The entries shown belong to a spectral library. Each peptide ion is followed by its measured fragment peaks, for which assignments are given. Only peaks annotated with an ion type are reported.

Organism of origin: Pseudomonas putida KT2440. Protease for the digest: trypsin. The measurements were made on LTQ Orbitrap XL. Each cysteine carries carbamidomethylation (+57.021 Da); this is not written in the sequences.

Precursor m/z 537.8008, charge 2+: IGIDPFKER
86.10 100 L/I immonium
143.12 6 a2
171.11 18 b2
175.12 9 y1
286.14 6 internal-GID
338.69 31 y5++
396.21 13 y6++
399.23 10 b4
452.75 5 y7++
481.26 34 y8++
676.38 72 y5
791.40 17 y6
961.51 10 y8
Confidence in the match: 0.99